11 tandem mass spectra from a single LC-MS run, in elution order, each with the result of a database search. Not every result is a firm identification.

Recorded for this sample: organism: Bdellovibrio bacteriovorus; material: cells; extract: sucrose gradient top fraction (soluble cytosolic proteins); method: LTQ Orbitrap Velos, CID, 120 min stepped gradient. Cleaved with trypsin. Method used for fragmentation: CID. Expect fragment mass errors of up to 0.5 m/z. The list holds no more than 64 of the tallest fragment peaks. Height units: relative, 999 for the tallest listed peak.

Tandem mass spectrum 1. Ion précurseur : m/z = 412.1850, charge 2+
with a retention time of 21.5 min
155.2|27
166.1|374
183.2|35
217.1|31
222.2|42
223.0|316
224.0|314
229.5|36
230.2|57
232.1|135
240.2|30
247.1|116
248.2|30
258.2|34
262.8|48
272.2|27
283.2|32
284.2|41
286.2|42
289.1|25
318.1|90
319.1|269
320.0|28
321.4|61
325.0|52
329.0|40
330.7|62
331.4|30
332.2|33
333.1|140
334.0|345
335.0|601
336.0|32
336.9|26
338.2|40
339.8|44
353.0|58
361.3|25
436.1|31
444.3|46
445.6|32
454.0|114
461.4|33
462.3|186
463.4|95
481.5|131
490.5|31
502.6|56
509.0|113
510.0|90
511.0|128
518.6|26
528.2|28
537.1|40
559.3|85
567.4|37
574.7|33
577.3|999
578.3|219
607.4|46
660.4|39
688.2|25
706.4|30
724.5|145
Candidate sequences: {"VM(ox)DTEGR": "85%", "anything else": "15%"}
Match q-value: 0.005
Organism: Bdellovibrio bacteriovorus
Residues whose order the peaks leave open: G6-R7
Labelled peaks:
155.2|27 n/a
166.1|374 n/a
183.2|35 n/a
217.1|31 n/a
222.2|42 n/a
223.0|316 n/a
224.0|314 n/a
229.5|36 n/a
230.2|57 n/a
232.1|135 y2
240.2|30 n/a
247.1|116 b2
248.2|30 n/a
258.2|34 n/a
262.8|48 n/a
272.2|27 n/a
283.2|32 n/a
284.2|41 n/a
286.2|42 n/a
289.1|25 n/a
318.1|90 n/a
319.1|269 n/a
320.0|28 n/a
321.4|61 n/a
325.0|52 n/a
329.0|40 n/a
330.7|62 n/a
331.4|30 n/a
332.2|33 n/a
333.1|140 n/a
334.0|345 n/a
335.0|601 n/a
336.0|32 n/a
336.9|26 n/a
338.2|40 n/a
339.8|44 n/a
353.0|58 n/a
361.3|25 y3
436.1|31 n/a
444.3|46 y4-H2O
445.6|32 n/a
454.0|114 n/a
461.4|33 n/a
462.3|186 y4
463.4|95 n/a
481.5|131 n/a
490.5|31 n/a
502.6|56 n/a
509.0|113 n/a
510.0|90 n/a
511.0|128 n/a
518.6|26 n/a
528.2|28 n/a
537.1|40 n/a
559.3|85 y5-H2O
567.4|37 n/a
574.7|33 n/a
577.3|999 y5
578.3|219 y5 isotope
607.4|46 n/a
660.4|39 n/a
688.2|25 n/a
706.4|30 n/a
724.5|145 y6

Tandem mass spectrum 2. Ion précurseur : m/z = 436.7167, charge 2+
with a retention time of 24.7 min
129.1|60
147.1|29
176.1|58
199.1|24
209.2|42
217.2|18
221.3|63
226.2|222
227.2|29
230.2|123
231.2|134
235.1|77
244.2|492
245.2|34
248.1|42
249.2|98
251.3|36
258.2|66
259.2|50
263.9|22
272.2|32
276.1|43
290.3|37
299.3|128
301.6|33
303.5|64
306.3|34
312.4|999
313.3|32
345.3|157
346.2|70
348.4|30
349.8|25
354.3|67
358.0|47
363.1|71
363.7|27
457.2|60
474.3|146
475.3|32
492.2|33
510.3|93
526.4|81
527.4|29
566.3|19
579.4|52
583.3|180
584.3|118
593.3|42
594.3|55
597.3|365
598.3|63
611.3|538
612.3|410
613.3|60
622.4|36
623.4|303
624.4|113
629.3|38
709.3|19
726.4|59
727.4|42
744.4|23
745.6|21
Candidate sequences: {"QFSEHPK": "90%"}
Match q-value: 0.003
Residues whose order the peaks leave open: E4-H5
Labelled peaks:
129.1|60 y1-H2O
147.1|29 y1
176.1|58 n/a
199.1|24 n/a
209.2|42 n/a
217.2|18 n/a
221.3|63 n/a
226.2|222 y2-H2O
227.2|29 n/a
230.2|123 n/a
231.2|134 n/a
235.1|77 n/a
244.2|492 y2
245.2|34 n/a
248.1|42 a2
249.2|98 n/a
251.3|36 n/a
258.2|66 b2-H2O
259.2|50 n/a
263.9|22 n/a
272.2|32 n/a
276.1|43 b2
290.3|37 n/a
299.3|128 y5 2+
301.6|33 n/a
303.5|64 n/a
306.3|34 n/a
312.4|999 n/a
313.3|32 n/a
345.3|157 b3-H2O
346.2|70 n/a
348.4|30 n/a
349.8|25 n/a
354.3|67 n/a
358.0|47 n/a
363.1|71 n/a
363.7|27 n/a
457.2|60 n/a
474.3|146 b4-H2O
475.3|32 n/a
492.2|33 n/a
510.3|93 y4
526.4|81 n/a
527.4|29 n/a
566.3|19 n/a
579.4|52 y5-H2O
583.3|180 n/a
584.3|118 n/a
593.3|42 n/a
594.3|55 n/a
597.3|365 y5
598.3|63 y5 isotope
611.3|538 b5-H2O
612.3|410 n/a
613.3|60 n/a
622.4|36 n/a
623.4|303 n/a
624.4|113 n/a
629.3|38 b5
709.3|19 b6-NH3
726.4|59 n/a
727.4|42 n/a
744.4|23 y6
745.6|21 n/a

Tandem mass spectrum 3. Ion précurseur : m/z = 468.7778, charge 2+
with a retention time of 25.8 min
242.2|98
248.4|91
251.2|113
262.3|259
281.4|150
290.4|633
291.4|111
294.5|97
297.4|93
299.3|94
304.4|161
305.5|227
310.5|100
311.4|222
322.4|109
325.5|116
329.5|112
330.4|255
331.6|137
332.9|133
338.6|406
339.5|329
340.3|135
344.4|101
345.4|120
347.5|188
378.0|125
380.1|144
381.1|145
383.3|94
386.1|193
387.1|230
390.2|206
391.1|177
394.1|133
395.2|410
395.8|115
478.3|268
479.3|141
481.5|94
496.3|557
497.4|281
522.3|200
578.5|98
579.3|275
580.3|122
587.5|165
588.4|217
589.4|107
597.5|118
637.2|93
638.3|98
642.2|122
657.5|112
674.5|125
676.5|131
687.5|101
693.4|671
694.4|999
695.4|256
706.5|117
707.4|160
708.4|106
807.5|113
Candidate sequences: no confident match

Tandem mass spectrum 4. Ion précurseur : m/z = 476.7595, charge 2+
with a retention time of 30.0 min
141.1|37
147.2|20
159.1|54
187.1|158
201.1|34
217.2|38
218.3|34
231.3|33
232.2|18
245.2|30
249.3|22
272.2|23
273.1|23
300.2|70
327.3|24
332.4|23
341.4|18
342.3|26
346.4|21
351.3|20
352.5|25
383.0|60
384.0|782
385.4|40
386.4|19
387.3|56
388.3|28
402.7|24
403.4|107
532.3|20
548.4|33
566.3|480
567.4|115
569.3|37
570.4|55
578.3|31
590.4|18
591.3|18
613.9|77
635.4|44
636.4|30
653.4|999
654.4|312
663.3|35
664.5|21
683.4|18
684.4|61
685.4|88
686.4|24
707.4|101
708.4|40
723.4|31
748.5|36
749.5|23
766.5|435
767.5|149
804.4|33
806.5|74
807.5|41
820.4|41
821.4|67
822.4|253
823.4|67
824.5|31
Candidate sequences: {"EGLYSQKK": "80%", "EGLSYQKK": "10%"}
Labelled peaks under the best match:
141.1|37 n/a
147.2|20 y1
159.1|54 a2
187.1|158 b2
201.1|34 n/a
217.2|38 n/a
218.3|34 n/a
231.3|33 n/a
232.2|18 n/a
245.2|30 n/a
249.3|22 n/a
272.2|23 a3
273.1|23 n/a
300.2|70 b3
327.3|24 n/a
332.4|23 n/a
341.4|18 n/a
342.3|26 n/a
346.4|21 n/a
351.3|20 n/a
352.5|25 n/a
383.0|60 n/a
384.0|782 y6 2+
385.4|40 n/a
386.4|19 n/a
387.3|56 n/a
388.3|28 n/a
402.7|24 n/a
403.4|107 y3
532.3|20 b5-H2O
548.4|33 n/a
566.3|480 n/a
567.4|115 n/a
569.3|37 n/a
570.4|55 n/a
578.3|31 n/a
590.4|18 n/a
591.3|18 n/a
613.9|77 n/a
635.4|44 y5-H2O
636.4|30 n/a
653.4|999 y5
654.4|312 y5 isotope
663.3|35 n/a
664.5|21 n/a
683.4|18 n/a
684.4|61 n/a
685.4|88 n/a
686.4|24 n/a
707.4|101 n/a
708.4|40 n/a
723.4|31 n/a
748.5|36 y6-H2O
749.5|23 n/a
766.5|435 y6
767.5|149 y6 isotope
804.4|33 n/a
806.5|74 n/a
807.5|41 n/a
820.4|41 n/a
821.4|67 n/a
822.4|253 n/a
823.4|67 n/a
824.5|31 n/a

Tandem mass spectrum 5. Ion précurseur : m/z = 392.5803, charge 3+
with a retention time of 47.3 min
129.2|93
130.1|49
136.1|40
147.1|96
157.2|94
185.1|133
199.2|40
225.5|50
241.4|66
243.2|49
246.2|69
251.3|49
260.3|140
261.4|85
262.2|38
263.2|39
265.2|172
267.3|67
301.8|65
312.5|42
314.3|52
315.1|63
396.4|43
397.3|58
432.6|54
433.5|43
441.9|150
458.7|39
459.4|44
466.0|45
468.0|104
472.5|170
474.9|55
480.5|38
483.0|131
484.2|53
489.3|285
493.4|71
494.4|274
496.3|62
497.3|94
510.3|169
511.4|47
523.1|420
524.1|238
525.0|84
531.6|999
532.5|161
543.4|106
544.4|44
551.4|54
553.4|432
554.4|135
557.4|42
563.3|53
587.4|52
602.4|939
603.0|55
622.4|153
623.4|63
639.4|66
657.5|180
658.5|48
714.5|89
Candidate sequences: no confident match

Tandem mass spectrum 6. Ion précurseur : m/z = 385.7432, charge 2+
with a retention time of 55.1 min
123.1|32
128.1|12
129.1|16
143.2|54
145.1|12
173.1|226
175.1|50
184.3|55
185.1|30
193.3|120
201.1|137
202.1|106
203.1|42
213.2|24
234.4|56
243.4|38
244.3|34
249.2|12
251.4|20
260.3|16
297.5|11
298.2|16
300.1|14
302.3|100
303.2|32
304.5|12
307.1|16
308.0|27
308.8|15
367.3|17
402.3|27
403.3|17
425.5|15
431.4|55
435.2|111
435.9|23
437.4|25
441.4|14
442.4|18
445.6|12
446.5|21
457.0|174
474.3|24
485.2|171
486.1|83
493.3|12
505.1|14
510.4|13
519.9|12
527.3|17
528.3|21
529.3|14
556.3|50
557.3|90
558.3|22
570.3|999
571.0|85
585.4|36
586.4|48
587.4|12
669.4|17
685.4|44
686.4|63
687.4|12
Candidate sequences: {"TVLNVPK": "35%", "anything else": "65%"}
Labelled peaks:
123.1|32 n/a
128.1|12 n/a
129.1|16 n/a
143.2|54 n/a
145.1|12 n/a
173.1|226 a2
175.1|50 n/a
184.3|55 n/a
185.1|30 n/a
193.3|120 n/a
201.1|137 b2
202.1|106 n/a
203.1|42 n/a
213.2|24 n/a
234.4|56 n/a
243.4|38 n/a
244.3|34 n/a
249.2|12 n/a
251.4|20 n/a
260.3|16 n/a
297.5|11 n/a
298.2|16 n/a
300.1|14 n/a
302.3|100 n/a
303.2|32 n/a
304.5|12 n/a
307.1|16 n/a
308.0|27 n/a
308.8|15 n/a
367.3|17 n/a
402.3|27 n/a
403.3|17 n/a
425.5|15 n/a
431.4|55 n/a
435.2|111 n/a
435.9|23 n/a
437.4|25 n/a
441.4|14 n/a
442.4|18 n/a
445.6|12 n/a
446.5|21 n/a
457.0|174 y4
474.3|24 n/a
485.2|171 n/a
486.1|83 n/a
493.3|12 n/a
505.1|14 n/a
510.4|13 n/a
519.9|12 n/a
527.3|17 n/a
528.3|21 n/a
529.3|14 n/a
556.3|50 n/a
557.3|90 n/a
558.3|22 n/a
570.3|999 y5
571.0|85 n/a
585.4|36 n/a
586.4|48 n/a
587.4|12 n/a
669.4|17 n/a
685.4|44 n/a
686.4|63 n/a
687.4|12 n/a

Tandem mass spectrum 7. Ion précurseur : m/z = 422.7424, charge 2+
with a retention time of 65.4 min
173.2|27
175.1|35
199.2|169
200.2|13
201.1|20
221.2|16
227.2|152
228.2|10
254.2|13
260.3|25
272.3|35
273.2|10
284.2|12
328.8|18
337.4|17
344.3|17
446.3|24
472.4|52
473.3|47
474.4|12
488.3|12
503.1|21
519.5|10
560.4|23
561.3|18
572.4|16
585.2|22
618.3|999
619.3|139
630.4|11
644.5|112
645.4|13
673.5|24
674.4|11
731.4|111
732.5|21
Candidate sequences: {"ILNEDLK": "20%", "LLNEDLK": "20%", "anything else": "60%"}
Labelled peaks under the best match:
173.2|27 n/a
175.1|35 n/a
199.2|169 a2
200.2|13 n/a
201.1|20 n/a
221.2|16 n/a
227.2|152 b2
228.2|10 n/a
254.2|13 n/a
260.3|25 y2
272.3|35 n/a
273.2|10 n/a
284.2|12 n/a
328.8|18 n/a
337.4|17 n/a
344.3|17 n/a
446.3|24 n/a
472.4|52 n/a
473.3|47 n/a
474.4|12 n/a
488.3|12 n/a
503.1|21 n/a
519.5|10 n/a
560.4|23 n/a
561.3|18 n/a
572.4|16 n/a
585.2|22 b5
618.3|999 y5
619.3|139 y5 isotope
630.4|11 n/a
644.5|112 n/a
645.4|13 n/a
673.5|24 n/a
674.4|11 n/a
731.4|111 y6
732.5|21 y6 isotope

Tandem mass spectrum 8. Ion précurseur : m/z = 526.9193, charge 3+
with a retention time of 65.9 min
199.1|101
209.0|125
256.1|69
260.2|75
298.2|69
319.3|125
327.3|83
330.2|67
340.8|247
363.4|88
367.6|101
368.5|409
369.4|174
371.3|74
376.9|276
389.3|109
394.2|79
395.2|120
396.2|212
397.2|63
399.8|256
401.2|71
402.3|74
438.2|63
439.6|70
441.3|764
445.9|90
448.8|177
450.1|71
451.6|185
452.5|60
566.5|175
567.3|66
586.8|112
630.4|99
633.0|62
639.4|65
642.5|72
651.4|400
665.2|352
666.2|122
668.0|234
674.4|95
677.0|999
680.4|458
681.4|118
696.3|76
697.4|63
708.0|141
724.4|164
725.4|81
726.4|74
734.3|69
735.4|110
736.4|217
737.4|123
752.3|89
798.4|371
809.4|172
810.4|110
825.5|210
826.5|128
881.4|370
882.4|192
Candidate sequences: {"EPGYHVSEYQEIK": "90%"}
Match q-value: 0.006
Organism: Bdellovibrio bacteriovorus
Residues whose order the peaks leave open: E1-P2, G3-V6, Y9-Q10, I12-K13
Labelled peaks:
199.1|101 a2
209.0|125 b2-H2O
256.1|69 a3
260.2|75 y2
298.2|69 n/a
319.3|125 n/a
327.3|83 n/a
330.2|67 n/a
340.8|247 y5 2+
363.4|88 n/a
367.6|101 n/a
368.5|409 n/a
369.4|174 n/a
371.3|74 y3-H2O
376.9|276 b7-H2O 2+
389.3|109 y3
394.2|79 n/a
395.2|120 n/a
396.2|212 n/a
397.2|63 n/a
399.8|256 n/a
401.2|71 n/a
402.3|74 n/a
438.2|63 n/a
439.6|70 n/a
441.3|764 b8-H2O 2+
445.9|90 n/a
448.8|177 y7 2+
450.1|71 b8 2+
451.6|185 n/a
452.5|60 n/a
566.5|175 n/a
567.3|66 n/a
586.8|112 b10-H2O 2+
630.4|99 n/a
633.0|62 n/a
639.4|65 y10-H2O 2+
642.5|72 n/a
651.4|400 b11-H2O 2+
665.2|352 n/a
666.2|122 n/a
668.0|234 n/a
674.4|95 n/a
677.0|999 y11 2+
680.4|458 y5
681.4|118 y5 isotope
696.3|76 n/a
697.4|63 n/a
708.0|141 b12-H2O 2+
724.4|164 n/a
725.4|81 n/a
726.4|74 n/a
734.3|69 n/a
735.4|110 n/a
736.4|217 n/a
737.4|123 n/a
752.3|89 b7-H2O
798.4|371 n/a
809.4|172 y6
810.4|110 y6 isotope
825.5|210 n/a
826.5|128 n/a
881.4|370 b8-H2O
882.4|192 b8-H2O isotope

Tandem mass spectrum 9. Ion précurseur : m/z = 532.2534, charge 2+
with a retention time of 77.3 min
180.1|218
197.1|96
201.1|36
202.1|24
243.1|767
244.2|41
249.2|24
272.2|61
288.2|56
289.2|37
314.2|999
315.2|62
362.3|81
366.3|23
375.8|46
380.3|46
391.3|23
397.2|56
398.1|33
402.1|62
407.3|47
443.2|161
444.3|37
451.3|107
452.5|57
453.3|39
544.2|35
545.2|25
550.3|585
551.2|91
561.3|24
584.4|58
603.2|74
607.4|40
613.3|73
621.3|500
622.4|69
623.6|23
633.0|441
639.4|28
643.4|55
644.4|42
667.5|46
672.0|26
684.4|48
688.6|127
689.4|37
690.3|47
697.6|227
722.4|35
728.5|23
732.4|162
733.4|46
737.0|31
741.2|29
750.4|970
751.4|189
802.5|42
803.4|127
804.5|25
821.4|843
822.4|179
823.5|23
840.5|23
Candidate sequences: unidentified

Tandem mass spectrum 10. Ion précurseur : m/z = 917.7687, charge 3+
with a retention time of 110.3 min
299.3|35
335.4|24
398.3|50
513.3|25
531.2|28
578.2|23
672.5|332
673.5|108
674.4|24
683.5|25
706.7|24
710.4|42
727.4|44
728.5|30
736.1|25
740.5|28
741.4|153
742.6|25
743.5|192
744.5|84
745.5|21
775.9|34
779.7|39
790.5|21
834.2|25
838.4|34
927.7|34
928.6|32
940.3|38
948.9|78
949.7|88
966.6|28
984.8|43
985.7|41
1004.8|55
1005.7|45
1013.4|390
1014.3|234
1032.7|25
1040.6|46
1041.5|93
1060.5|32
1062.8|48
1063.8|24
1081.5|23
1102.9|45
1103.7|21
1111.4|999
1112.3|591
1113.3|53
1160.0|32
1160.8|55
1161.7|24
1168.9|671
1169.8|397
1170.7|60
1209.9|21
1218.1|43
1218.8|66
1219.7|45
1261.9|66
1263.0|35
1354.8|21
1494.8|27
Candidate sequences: no peptide assigned

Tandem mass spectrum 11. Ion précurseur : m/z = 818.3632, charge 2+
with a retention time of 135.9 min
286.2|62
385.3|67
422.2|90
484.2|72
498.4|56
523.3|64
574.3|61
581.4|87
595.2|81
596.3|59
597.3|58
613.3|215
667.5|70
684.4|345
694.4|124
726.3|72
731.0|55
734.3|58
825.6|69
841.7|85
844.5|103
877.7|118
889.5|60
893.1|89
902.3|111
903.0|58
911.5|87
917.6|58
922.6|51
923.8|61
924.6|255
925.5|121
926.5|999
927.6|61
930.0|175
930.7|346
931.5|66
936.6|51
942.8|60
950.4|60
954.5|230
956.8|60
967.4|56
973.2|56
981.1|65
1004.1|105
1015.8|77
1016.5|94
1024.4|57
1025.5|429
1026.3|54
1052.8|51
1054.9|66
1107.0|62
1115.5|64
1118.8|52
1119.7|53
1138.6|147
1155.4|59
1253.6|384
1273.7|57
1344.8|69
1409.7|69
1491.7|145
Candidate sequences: unassigned